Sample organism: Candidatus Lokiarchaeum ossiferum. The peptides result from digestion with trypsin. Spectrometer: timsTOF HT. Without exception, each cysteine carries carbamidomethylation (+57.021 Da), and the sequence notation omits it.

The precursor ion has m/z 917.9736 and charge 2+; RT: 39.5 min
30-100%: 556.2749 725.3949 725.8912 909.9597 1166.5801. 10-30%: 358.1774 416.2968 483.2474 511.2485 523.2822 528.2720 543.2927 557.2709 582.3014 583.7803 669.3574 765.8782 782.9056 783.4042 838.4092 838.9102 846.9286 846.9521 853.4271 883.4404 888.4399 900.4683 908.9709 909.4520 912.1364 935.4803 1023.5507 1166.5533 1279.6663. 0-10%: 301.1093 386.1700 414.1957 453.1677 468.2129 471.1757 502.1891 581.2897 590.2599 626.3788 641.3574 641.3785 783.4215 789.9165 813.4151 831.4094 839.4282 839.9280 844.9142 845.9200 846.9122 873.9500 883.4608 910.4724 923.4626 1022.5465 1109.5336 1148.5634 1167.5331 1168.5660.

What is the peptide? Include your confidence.
AAQDGLIGSSFEQDRLK
Est. probability: 99%

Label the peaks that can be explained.
mz,ion
416.30,y3
935.48,y7
1022.55,y8
1166.58,y10
1279.67,y11
725.39,y13 2+
782.91,y14 2+
846.93,y15 2+
386.17,b4
556.27,b6
669.36,b7
813.42,b9
844.91,b16 2+
641.38,y5-H2O
1148.56,y10-H2O
838.41,y15-NH3 2+
873.95,y16-NH3 2+
908.97,parent-H2O 2+
909.45,parent-NH3 2+
414.20,internal QDGL
725.89,y13 2+ 13C
783.40,y14 2+ 13C
838.91,y15-NH3 2+ 13C
909.96,parent-NH3 2+ 13C

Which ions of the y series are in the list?
y3, y7, y8, y10, y11, y13, y14 and y15.